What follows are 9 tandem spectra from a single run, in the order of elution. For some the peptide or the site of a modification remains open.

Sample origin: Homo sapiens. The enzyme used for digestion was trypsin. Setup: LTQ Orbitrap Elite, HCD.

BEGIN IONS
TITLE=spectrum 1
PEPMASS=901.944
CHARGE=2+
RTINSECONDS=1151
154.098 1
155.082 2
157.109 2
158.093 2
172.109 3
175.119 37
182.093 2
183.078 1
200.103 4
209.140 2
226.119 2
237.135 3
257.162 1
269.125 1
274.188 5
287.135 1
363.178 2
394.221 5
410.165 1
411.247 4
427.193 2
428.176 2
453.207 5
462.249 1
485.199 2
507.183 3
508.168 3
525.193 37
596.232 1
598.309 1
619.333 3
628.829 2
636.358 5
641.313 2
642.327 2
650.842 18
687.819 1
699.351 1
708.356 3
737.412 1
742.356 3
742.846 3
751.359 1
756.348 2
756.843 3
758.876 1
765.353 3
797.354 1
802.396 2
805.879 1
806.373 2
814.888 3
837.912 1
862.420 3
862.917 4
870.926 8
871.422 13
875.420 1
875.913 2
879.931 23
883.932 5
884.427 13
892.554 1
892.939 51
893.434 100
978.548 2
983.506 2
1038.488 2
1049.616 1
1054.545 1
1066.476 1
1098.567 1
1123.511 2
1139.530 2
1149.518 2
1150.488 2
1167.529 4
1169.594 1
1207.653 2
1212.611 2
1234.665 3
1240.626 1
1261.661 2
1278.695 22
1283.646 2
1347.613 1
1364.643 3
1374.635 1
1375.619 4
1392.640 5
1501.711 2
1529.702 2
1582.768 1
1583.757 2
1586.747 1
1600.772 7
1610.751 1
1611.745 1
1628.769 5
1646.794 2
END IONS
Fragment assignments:
175.119	y1
274.188	y2
411.247	y3
636.358	y5
737.412	y6
978.548	y9
1207.653	y12
1278.695	y13
708.356	y14^2+
758.876	y15^2+
802.396	y16^2+
837.912	y17^2+
200.103	b2
287.135	b3
525.193	b5
596.232	b6
1066.476	b12
1167.529	b13
1392.640	b15
1529.702	b16
765.353	b16^2+
1628.769	b17
814.888	b17^2+
157.109	y1-H2O
158.093	y1-NH3
257.162	y2-NH3
394.221	y3-NH3
619.333	y5-NH3
1261.661	y13-NH3
699.351	y14-H2O^2+
1586.747	y16-NH3
182.093	b2-H2O
183.078	b2-NH3
269.125	b3-H2O
507.183	b5-H2O
508.168	b5-NH3
1149.518	b13-H2O
1374.635	b15-H2O
1375.619	b15-NH3
756.348	b16-H2O^2+
756.843	b16-NH3^2+
1610.751	b17-H2O
1611.745	b17-NH3
805.879	b17-H2O^2+
806.373	b17-NH3^2+
172.109	a2
1038.488	a12
1139.530	a13
1364.643	a15
1501.711	a16
1600.772	a17
892.939	parent-H2O^2+
893.434	parent-NH3^2+
209.140	internal HV-CO
226.119	internal PQ
237.135	internal HV
363.178	internal PQH
462.249	internal PQHV
Putative peptide: QASTDAGTAGALTPQHVR with a sodium ion in place of a proton (+21.982 Da); the site is not settled
ID confidence: 90%
Runners-up: n/a
Neutral mass: 1801.873 Da

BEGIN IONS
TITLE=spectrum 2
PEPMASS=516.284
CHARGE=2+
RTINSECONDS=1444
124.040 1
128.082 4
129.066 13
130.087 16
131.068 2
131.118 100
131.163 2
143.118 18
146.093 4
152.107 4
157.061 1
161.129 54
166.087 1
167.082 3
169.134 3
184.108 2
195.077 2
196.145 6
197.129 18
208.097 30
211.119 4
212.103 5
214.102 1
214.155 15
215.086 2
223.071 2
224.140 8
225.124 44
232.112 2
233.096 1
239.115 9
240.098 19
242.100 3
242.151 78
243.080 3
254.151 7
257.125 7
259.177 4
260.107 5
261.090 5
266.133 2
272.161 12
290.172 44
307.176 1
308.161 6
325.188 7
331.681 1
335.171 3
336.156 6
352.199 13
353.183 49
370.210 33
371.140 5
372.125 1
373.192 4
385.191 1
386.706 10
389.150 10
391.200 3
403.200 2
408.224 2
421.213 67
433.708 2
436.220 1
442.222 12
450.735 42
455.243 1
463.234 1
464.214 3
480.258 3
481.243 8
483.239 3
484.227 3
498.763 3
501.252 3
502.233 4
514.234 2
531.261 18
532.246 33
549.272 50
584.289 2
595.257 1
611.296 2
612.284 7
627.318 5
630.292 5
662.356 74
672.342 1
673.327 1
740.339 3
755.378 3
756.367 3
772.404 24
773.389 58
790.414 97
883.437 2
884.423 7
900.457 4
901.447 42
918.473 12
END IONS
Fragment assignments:
161.129	y1
290.172	y2
421.213	y3
549.272	y4
662.356	y5
331.681	y5^2+
790.414	y6
918.473	y7
242.151	b2
370.210	b3
143.118	y1-H2O
272.161	y2-H2O
403.200	y3-H2O
531.261	y4-H2O
532.246	y4-NH3
266.133	y4-H2O^2+
772.404	y6-H2O
773.389	y6-NH3
386.706	y6-H2O^2+
900.457	y7-H2O
901.447	y7-NH3
450.735	y7-H2O^2+
224.140	b2-H2O
225.124	b2-NH3
352.199	b3-H2O
353.183	b3-NH3
214.155	a2
232.112	internal QM-CO
233.096	internal ME-CO
243.080	internal ME-H2O
257.125	internal QQ
260.107	internal QM
261.090	internal ME
371.140	internal QME-H2O
373.192	internal LQM
389.150	internal QME
501.252	internal QLQM
502.233	internal LQME
Putative peptide: LQQLQMEK(me)
ID confidence: 85%
Runners-up: LQQLQME(me)K (5%)
The doubt is over which residue is modified.
Modifications: methylation on K8 | Neutral mass: 1030.553 Da | Residues the ladder does not order: none

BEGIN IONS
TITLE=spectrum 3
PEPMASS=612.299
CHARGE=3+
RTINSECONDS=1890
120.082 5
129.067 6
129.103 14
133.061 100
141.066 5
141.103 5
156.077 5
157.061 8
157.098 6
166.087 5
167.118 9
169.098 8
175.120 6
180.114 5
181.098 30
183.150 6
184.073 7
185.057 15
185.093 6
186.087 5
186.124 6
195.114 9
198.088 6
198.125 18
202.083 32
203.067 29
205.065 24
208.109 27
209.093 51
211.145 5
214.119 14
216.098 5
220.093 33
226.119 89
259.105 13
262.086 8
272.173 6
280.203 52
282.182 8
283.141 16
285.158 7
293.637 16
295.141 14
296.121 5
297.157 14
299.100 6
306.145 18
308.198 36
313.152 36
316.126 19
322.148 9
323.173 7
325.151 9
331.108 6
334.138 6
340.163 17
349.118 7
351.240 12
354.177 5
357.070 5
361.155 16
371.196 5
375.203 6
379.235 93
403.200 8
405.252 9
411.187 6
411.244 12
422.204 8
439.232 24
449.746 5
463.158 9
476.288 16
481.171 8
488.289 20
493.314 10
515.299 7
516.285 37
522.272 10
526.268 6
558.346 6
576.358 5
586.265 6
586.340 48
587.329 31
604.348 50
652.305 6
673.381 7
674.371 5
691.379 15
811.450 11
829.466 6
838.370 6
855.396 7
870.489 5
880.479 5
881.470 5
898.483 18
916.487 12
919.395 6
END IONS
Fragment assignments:
133.061	y1
220.093	y2
334.138	y4
481.171	y5
919.395	y10
226.119	b2
323.173	b3
604.348	b6
829.466	b8
916.487	b9
202.083	y2-H2O
203.067	y2-NH3
259.105	y3-H2O
316.126	y4-H2O
463.158	y5-H2O
855.396	y10-CH4SO
208.109	b2-H2O
209.093	b2-NH3
306.145	b3-NH3
403.200	b4-NH3
515.299	b5-H2O
516.285	b5-NH3
586.340	b6-H2O
587.329	b6-NH3
811.450	b8-H2O
898.483	b9-H2O
198.125	a2
129.103	internal GV-CO
141.103	internal AP-CO
157.098	internal GV
167.118	internal PP-CO
169.098	internal AP
183.150	internal PL-CO
185.093	internal SP
186.087	internal QG
195.114	internal PP
198.088	internal QS-H2O
205.065	internal M(ox)G
211.145	internal PL
214.119	internal GGV
216.098	internal QS
262.086	internal M(ox)GG
282.182	internal PLA
283.141	internal PQG
295.141	internal PQS-H2O
297.157	internal APQ
308.198	internal PPL
313.152	internal PQS
340.163	internal PQGG
349.118	internal M(ox)GGS
361.155	internal GGVM(ox)
379.235	internal PPLA
405.252	internal PPPL
439.232	internal PQGGV
476.288	internal PPPLA
586.265	internal PQGGVM(ox)
Putative peptide: QPPPLAPQSPQGGVM(ox)GGSN
ID confidence: 99%
Runners-up: n/a
Modifications: oxidation on M15 | Neutral mass: 1833.875 Da | Residues the ladder does not order: Q1-P2, P4-A6, P7-Q8, P10-V14

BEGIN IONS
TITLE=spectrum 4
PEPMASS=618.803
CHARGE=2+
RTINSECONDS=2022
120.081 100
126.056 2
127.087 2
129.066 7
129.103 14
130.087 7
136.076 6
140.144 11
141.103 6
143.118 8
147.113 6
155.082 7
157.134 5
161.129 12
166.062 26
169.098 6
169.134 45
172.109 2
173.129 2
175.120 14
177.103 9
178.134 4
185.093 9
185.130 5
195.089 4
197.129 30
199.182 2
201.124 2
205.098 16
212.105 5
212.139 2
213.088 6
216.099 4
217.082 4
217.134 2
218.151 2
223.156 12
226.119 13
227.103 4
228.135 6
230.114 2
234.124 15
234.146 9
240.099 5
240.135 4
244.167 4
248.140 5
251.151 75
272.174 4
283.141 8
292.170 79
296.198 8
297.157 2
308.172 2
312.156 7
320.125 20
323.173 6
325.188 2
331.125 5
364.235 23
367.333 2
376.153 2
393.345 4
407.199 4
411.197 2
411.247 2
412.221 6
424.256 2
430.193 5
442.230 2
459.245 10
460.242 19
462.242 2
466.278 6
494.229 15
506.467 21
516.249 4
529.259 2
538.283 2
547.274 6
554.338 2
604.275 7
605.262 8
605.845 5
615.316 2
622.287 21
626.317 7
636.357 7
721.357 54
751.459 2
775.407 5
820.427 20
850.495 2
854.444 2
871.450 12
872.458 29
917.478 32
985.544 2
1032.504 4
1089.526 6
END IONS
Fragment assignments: -
Putative peptide: no peptide assigned
Neutral mass: 1235.591 Da

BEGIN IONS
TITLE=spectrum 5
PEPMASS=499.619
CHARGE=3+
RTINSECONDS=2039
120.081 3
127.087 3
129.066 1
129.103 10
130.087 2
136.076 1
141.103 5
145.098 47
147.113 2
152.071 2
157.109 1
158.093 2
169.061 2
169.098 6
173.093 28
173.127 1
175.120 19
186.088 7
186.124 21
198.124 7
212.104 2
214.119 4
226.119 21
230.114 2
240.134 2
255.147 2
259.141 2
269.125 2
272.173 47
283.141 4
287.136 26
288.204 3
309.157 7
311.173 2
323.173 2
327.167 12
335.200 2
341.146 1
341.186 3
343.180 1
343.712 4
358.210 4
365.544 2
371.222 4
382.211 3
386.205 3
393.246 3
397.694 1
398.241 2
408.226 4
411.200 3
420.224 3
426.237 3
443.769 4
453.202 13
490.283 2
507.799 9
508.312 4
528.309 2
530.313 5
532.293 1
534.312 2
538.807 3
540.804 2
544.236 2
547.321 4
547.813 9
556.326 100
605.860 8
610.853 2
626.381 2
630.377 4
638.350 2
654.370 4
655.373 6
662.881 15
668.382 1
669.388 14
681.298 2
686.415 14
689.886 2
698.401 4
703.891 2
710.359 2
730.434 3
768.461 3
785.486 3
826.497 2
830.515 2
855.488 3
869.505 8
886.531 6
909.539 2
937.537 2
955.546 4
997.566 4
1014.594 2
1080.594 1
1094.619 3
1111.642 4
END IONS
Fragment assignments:
175.120	y1
288.204	y2
686.415	y5
343.712	y5^2+
785.486	y6
393.246	y6^2+
886.531	y7
443.769	y7^2+
1014.594	y8
507.799	y8^2+
1111.642	y9
556.326	y9^2+
605.860	y10^2+
662.881	y11^2+
698.401	y12^2+
173.093	b2
287.136	b3
386.205	b4
157.109	y1-H2O
158.093	y1-NH3
669.388	y5-NH3
335.200	y5-NH3^2+
768.461	y6-NH3
869.505	y7-NH3
997.566	y8-NH3
1094.619	y9-NH3
547.321	y9-H2O^2+
547.813	y9-NH3^2+
654.370	y11-NH3^2+
689.886	y12-NH3^2+
269.125	b3-H2O
145.098	a2
259.141	a3
358.210	a4
186.088	internal AN
186.124	internal NV-CO
198.124	internal PQ-CO
212.104	internal QT-H2O
214.119	internal NV
226.119	internal PQ
230.114	internal QT
309.157	internal PQT-H2O
311.173	internal NVP
327.167	internal PQT
382.211	internal ANVP
426.237	internal VPQT
Putative peptide: TANVPQTVPMR(me)LR
ID confidence: 85%
Runners-up: n/a
Modifications: methylation on R11 | Neutral mass: 1495.835 Da | Residues the ladder does not order: P9-R11

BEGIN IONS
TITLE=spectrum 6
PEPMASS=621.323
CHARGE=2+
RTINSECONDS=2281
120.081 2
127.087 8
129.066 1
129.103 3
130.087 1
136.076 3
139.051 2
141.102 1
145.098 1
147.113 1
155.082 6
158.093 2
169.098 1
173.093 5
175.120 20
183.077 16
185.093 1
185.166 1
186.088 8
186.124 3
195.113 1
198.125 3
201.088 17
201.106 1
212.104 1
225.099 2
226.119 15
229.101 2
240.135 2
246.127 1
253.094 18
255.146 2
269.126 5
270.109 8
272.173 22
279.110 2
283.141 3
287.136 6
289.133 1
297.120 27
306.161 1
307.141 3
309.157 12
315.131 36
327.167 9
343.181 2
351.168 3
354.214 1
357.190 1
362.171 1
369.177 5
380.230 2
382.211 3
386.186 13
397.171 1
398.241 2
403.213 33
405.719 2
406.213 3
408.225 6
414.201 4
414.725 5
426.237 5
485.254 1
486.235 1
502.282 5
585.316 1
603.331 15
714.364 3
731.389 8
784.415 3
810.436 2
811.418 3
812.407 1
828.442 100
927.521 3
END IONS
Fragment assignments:
175.120	y1
306.161	y2
403.213	y3
502.282	y4
603.331	y5
731.389	y6
828.442	y7
414.725	y7^2+
201.088	b2
315.131	b3
414.201	b4
158.093	y1-NH3
289.133	y2-NH3
386.186	y3-NH3
485.254	y4-NH3
585.316	y5-H2O
714.364	y6-NH3
357.190	y6-H2O^2+
810.436	y7-H2O
811.418	y7-NH3
405.719	y7-H2O^2+
406.213	y7-NH3^2+
183.077	b2-H2O
297.120	b3-H2O
397.171	b4-NH3
173.093	a2
287.136	a3
186.088	internal AN
198.125	internal PQ-CO
201.106	internal PM-CO
226.119	internal PQ
229.101	internal PM
309.157	internal PQT-H2O
327.167	internal PQT
382.211	internal ANVP
426.237	internal VPQT
Putative peptide: (fo)-TANVPQTVPMR
ID confidence: 85%
Runners-up: n/a
Modifications: formylation on the N-terminus | Neutral mass: 1240.631 Da | Residues the ladder does not order: T1-A2

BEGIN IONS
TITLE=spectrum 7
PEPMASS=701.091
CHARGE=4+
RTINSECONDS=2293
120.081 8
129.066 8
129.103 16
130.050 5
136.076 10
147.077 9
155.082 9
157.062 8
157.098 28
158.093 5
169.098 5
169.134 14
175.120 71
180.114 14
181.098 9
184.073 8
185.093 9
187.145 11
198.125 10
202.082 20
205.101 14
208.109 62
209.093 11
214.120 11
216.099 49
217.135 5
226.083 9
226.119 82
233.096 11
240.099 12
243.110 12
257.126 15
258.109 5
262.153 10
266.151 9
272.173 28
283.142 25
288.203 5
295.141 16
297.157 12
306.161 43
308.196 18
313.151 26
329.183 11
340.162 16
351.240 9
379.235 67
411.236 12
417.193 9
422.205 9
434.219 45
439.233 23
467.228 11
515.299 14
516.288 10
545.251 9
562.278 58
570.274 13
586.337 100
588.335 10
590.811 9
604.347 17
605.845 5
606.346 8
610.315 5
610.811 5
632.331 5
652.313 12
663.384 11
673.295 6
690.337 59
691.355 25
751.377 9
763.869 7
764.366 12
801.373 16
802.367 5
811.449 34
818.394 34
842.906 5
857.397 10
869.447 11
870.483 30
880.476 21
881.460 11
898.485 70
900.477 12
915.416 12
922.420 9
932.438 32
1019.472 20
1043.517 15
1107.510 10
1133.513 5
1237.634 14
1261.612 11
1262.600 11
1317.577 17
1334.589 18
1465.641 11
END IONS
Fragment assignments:
175.120	y1
306.161	y2
434.219	y3
562.278	y4
690.337	y5
818.394	y6
932.438	y7
1019.472	y8
1133.513	y9
1334.589	y12
1465.641	y13
226.119	b2
604.347	b6
898.485	b9
1237.634	b13
158.093	y1-NH3
417.193	y3-NH3
545.251	y4-NH3
801.373	y6-NH3
915.416	y7-NH3
802.367	y15-H2O^2+
208.109	b2-H2O
209.093	b2-NH3
515.299	b5-H2O
516.288	b5-NH3
586.337	b6-H2O
811.449	b8-H2O
880.476	b9-H2O
881.460	b9-NH3
198.125	a2
870.483	a9
129.103	internal GV-CO
157.098	internal GV
169.098	internal AP
184.073	internal SN-H2O
202.082	internal SN
214.120	internal GGV
243.110	internal NQ
257.126	internal QQ
283.142	internal PQG
295.141	internal PQS(-h2o)
297.157	internal APQ
308.196	internal PPL
340.162	internal PQGG
379.235	internal PPLA
439.233	internal PQGGV
570.274	internal PQGGVM
Putative peptide: QPPPLAPQS(-h2o)PQGGVMGGSNSNQQQQMR
ID confidence: 85%
Runners-up: n/a
Modifications: dehydration on S9 | Neutral mass: 2800.335 Da | Residues the ladder does not order: Q1-P2, P3-A6, P7-S9, P10-G13, G16-S18

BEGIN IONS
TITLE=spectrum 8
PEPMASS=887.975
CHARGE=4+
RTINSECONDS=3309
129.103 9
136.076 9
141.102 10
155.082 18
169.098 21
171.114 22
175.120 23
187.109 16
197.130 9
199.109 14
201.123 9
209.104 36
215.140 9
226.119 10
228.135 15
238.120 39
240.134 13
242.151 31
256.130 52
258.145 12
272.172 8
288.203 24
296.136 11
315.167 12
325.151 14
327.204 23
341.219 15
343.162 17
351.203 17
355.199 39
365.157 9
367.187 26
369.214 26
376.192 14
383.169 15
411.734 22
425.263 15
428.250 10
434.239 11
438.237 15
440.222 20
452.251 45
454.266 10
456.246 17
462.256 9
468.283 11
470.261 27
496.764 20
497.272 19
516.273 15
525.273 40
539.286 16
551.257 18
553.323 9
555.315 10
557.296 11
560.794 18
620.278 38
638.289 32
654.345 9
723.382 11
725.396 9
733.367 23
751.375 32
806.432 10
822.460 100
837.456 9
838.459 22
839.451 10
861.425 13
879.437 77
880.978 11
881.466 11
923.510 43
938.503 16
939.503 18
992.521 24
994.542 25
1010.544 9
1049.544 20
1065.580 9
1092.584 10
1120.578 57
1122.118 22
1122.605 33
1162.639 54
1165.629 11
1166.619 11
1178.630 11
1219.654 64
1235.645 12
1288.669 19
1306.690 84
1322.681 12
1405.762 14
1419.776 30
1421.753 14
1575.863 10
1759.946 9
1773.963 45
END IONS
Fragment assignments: -
Putative peptide: none found
Neutral mass: 3547.871 Da

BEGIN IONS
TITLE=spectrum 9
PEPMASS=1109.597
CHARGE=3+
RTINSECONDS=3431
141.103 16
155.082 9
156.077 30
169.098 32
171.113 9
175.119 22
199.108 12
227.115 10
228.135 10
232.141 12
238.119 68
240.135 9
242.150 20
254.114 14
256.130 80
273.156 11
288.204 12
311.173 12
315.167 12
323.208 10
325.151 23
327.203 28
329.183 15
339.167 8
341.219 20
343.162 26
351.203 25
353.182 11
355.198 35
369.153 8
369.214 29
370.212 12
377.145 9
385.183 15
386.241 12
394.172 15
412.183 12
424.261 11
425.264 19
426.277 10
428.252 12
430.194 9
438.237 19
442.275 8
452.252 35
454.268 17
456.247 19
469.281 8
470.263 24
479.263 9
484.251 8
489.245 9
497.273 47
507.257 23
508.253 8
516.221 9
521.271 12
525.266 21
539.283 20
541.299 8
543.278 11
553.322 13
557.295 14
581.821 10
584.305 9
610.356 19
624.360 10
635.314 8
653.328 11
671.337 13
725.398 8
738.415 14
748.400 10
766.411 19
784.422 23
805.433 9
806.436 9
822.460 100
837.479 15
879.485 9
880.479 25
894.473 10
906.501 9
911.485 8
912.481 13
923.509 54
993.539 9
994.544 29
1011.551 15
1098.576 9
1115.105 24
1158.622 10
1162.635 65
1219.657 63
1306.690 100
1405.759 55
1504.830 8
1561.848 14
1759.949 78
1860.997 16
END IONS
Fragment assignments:
175.119	y1
288.204	y2
425.264	y3
553.322	y4
624.360	y5
822.460	y7
923.509	y8
994.544	y9
1162.635	y11
581.821	y11^2+
1219.657	y12
1306.690	y13
1405.759	y14
1504.830	y15
1561.848	y16
1759.949	y18
880.479	y18^2+
1860.997	y19
1115.105	y23^2+
1158.622	y24^2+
343.162	b4
430.194	b5
543.278	b6
671.337	b7
784.422	b8
912.481	b10
1011.551	b11
1098.576	b12
805.433	y7-NH3
254.114	b3-H2O
325.151	b4-H2O
412.183	b5-H2O
525.266	b6-H2O
653.328	b7-H2O
766.411	b8-H2O
894.473	b10-H2O
993.539	b11-H2O
315.167	a4
141.103	internal PA-CO
155.082	internal PG
169.098	internal PA
171.113	internal LG
199.108	internal TP
228.135	internal GAV
238.119	internal SPA-H2O
240.135	internal PAA
242.150	internal LQ
256.130	internal SPA
311.173	internal SLQ-H2O
329.183	internal SLQ
341.219	internal LGAV
355.198	internal AVSP
369.214	internal PASL
370.212	internal QLGA
438.237	internal PAATP
454.268	internal PTGVV
470.263	internal PGTLT
497.273	internal PASLQ
539.283	internal PAATPT
541.299	internal PTGVVS
610.356	internal PASLQL
806.436	y7-NH3 isotope
Putative peptide: SSPASLQLGAVSPGTLTPTGVVSGPAATPTAQHLR
ID confidence: 99%
Runners-up: n/a
Modifications: none | Neutral mass: 3325.769 Da | Residues the ladder does not order: S1-A4, G9-A10, P13-L16, P18-T19, P25-A26, P29-T30